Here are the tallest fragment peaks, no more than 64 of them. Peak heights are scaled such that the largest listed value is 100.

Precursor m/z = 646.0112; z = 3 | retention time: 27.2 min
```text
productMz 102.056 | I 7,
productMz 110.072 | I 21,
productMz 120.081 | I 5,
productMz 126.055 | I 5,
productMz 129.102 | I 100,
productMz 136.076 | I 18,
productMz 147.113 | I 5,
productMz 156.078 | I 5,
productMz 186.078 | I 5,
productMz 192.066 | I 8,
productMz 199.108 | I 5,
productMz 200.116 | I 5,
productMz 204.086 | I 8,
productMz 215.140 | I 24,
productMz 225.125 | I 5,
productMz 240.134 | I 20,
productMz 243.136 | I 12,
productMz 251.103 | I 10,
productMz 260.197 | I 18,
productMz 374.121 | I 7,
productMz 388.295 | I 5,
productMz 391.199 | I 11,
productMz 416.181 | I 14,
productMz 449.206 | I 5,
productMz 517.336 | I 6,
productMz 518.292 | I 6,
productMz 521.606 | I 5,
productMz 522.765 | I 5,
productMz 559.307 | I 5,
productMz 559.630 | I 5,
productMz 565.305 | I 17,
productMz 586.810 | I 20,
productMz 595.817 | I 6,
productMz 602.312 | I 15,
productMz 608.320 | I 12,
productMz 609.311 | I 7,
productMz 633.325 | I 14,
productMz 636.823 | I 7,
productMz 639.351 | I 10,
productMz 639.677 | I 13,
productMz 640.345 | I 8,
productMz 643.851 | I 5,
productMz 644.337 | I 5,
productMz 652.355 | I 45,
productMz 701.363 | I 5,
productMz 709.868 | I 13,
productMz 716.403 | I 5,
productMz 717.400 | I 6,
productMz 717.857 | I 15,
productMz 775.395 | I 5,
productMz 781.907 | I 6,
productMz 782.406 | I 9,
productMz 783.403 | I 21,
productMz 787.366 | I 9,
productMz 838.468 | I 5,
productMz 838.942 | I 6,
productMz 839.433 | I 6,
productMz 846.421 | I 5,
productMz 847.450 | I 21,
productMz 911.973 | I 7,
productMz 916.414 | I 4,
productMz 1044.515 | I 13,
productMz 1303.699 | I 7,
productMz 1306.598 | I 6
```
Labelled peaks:
260.197 → y2 +KL
388.295 → y3 +K
517.336 → y4 +E
1303.699 → y11
652.355 → y11^2
709.868 → y12^2 +D
783.403 → y13^2 +F
847.450 → y14^2 +K
565.305 → y14^3
911.973 → y15^2 +E
608.320 → y15^3
243.136 → b2 +IE
633.325 → b5 +KFD
838.942 → y14-17^2
225.125 → b2-18
215.140 → a2
391.199 → internal KFD
102.056 → Imm-E
120.081 → Imm-F
136.076 → Imm-Y
Peptide matches:
1. IEKFDPTYRPGDEKKL, almost certain, 99%
Theoretical neutral mass: 1935.0102 Da; Mass error: +0.8 ppm; Explained intensity: 38%; Protein: Uncharacterized protein LOC103515486 (LOC103515486, A0A1S3DC36); Protein positions: 73-88; Organism: Diaphorina citri

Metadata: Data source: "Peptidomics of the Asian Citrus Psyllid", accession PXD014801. Material from Diaphorina citri was analysed. The experiment did not involve protease digestion of the sample. The instrument was Orbitrap Fusion Lumos.